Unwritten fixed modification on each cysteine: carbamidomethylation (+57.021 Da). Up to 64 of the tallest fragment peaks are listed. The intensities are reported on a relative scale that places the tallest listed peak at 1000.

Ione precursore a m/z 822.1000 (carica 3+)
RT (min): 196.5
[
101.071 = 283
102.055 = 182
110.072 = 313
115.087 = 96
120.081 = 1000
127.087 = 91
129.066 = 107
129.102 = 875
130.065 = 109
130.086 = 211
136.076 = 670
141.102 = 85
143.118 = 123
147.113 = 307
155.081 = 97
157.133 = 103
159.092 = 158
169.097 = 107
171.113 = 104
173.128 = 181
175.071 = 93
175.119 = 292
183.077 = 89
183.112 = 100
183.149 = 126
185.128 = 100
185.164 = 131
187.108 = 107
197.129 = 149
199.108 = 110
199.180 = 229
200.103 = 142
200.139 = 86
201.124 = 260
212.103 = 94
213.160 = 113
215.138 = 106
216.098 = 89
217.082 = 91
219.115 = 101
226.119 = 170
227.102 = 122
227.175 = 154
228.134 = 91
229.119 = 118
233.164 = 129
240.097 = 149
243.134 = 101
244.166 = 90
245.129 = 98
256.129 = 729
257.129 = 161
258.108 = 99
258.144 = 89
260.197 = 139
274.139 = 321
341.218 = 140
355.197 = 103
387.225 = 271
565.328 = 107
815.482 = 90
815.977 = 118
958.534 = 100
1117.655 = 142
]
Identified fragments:
- 147.11: y1
- 260.20: y2
- 565.33: y5
- 1117.66: y10
- 175.07: b2
- 274.14: b3
- 387.23: b4
- 129.10: y1-H2O
- 130.09: y1-NH3
- 256.13: b3-H2O
- 258.14: internal VSA
- 355.20: internal PEK
- 101.07: Imm-Q
- 102.06: Imm-E
- 120.08: Imm-F
Sequence: SSVLIAQ(+0.98)QTDTSDPEKVVSAFLK
ID confidence: possible, 40%
Next best: SSVLIAQQ(+0.98)TDTSDPEKVVSAFLK (possible, 40%); SSVLIAQQTDTSDPEKVVSAFLK via the M+1 peak (unlikely, 5%)
Protein: Ran GTPase-activating protein 1 (RANGAP1, P46060); Taxon: Homo sapiens; Measured neutral mass: 2463.278 Da

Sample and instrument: Origin (species): Homo sapiens. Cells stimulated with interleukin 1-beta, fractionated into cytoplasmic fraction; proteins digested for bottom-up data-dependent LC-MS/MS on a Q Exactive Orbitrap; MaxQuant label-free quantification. Experimental condition: strain: HUVEC (primary human umbilical vein endothelial cells); material: endothelial cells; treatment: interleukin 1-beta; extract: cytoplasmic fraction; method: Q Exactive, data-dependent acquisition, label-free. Enzyme used for proteolysis: trypsin. Fragmentation method: HCD.